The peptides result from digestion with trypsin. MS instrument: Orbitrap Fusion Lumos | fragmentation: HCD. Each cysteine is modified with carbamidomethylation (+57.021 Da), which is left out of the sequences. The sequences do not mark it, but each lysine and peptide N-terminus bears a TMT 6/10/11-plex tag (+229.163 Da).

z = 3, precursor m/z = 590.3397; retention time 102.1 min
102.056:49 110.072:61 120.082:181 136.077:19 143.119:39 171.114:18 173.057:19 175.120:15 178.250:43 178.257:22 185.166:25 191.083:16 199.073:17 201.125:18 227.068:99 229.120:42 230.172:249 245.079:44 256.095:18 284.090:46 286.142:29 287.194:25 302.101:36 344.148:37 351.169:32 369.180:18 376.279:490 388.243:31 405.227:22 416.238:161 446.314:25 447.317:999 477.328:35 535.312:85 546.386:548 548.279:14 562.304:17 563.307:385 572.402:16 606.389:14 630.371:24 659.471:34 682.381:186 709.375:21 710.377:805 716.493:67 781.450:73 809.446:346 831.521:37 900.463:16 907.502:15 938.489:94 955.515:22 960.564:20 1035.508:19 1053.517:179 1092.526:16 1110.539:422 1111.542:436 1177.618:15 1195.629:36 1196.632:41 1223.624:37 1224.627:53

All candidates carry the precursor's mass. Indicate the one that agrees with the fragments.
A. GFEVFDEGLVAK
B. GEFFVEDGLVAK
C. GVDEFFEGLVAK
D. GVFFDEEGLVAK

Choice B, GEFFVEDGLVAK. Totals of matched b and y ions: 12 for A, 16 for B, 9 for C and 9 for D.

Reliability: 99%
Explained peaks: 102.06 [immonium E] | 120.08 [immonium F] | 143.12 [int. GL-CO] | 171.11 [int. GL] | 173.06 [int. DG] | 201.13 [int. VE-CO] | 227.07 [int. ED-H2O] | 229.12 [int. VE] | 230.17 [intact tag] | 245.08 [int. ED] | 284.09 [int. EDG-H2O] | 286.14 [int. DGL] | 287.19 [b1] | 302.10 [int. EDG] | 344.15 [int. VED] | 376.28 [y1] | 388.24 [a2] | 416.24 [b2] | 447.32 [y2] | 535.31 [a3] | 546.39 [y3] | 563.31 [b3] | 659.47 [y4] | 682.38 [a4] | 710.38 [b4] | 716.49 [y5] | 781.45 [a5] | 809.45 [b5] | 831.52 [y6] | 938.49 [b6] | 960.56 [y7] | 1035.51 [b7-H2O] | 1053.52 [b7] | 1092.53 [b8-H2O] | 1110.54 [b8] | 1111.54 [b8+i] | 1195.63 [a9] | 1196.63 [a9+i] | 1223.62 [b9] | 1224.63 [b9+i]